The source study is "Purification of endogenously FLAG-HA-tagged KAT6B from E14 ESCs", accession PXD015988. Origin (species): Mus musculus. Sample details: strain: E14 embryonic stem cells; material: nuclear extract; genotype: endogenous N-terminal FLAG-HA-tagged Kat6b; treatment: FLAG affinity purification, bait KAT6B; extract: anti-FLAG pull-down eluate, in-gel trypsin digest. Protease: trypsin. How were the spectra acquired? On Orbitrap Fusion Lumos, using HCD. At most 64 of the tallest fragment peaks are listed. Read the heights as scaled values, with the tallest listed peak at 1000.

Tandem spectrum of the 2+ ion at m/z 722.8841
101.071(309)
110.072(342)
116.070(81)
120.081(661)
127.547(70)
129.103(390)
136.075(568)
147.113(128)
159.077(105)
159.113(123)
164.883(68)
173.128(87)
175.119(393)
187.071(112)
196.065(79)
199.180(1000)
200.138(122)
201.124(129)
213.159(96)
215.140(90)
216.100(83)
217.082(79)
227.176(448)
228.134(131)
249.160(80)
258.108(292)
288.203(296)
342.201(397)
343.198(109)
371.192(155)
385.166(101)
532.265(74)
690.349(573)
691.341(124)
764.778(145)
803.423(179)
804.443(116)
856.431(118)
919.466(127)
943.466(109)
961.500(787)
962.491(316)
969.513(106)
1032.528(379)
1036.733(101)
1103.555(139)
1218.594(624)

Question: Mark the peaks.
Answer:
ion	m/z
y1 +R	175.119
y2 +L	288.203
y4 +DE	532.265
y7 +LGT	803.423
y9 +GT	961.500
y10 +A	1032.528
y11 +A	1103.555
y12 +D	1218.594
b2 +LI	227.176
b3 +D	342.201
a2	199.180
internal-GT	159.077
internal-DA	187.071
internal-TL	215.140
internal-TD	217.082
internal-DAA	258.108
internal-AGTL	343.198
internal-IDAA	371.192

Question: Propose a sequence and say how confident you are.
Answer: {"LIDAAGTLGTDELR": "secure, 99%"}

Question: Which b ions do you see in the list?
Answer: b2 and b3.

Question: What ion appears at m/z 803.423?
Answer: At m/z 803.423: y7, corresponding to the last 7 residues (LGTDELR), charge 1+.

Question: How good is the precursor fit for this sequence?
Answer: Referenced to the computed m/z of 722.8857, the error is -2.3 ppm.

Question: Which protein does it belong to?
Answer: Ribosomal biogenesis protein LAS1L (Las1l, A2BE28), residues 84 to 97.